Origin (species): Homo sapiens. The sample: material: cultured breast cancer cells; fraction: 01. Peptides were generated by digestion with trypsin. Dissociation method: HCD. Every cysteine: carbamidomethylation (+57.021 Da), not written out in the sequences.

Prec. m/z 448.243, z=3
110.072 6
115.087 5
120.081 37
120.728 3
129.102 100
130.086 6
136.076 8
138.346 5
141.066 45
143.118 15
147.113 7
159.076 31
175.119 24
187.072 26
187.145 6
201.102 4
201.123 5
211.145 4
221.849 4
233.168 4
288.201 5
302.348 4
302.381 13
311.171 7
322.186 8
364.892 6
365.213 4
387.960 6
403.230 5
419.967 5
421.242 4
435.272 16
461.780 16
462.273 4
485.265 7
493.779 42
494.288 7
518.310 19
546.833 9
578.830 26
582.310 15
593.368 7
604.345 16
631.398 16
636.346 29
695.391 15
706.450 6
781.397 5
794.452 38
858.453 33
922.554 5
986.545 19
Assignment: ADGIKYIM(+15.99)IFR, 99%
PTMs: oxidation on M8 | Elemental formula: C62H99N15O16S | Share of listed intensity explained: 58% | Backbone bonds with an ion: 9 of 10 | Residues whose order the peaks leave open: G3-I4
Peak labels: 120.08 Imm-F; 136.08 Imm-Y; 159.08 a2; 175.12 y1; 187.07 b2; 322.19 y2; 435.27 y3; 461.78 y7-CH4SO^2+; 462.27 GIKY internal; 485.27 b5; 493.78 y7^2+; 518.31 y4-CH4SO; 546.83 y9-CH4SO^2+; 578.83 y9^2+; 582.31 y4; 604.35 y10-CH4SO^2+; 636.35 y10^2+; 695.39 y5; 794.45 y6-CH4SO; 858.45 y6; 922.55 y7-CH4SO; 986.55 y7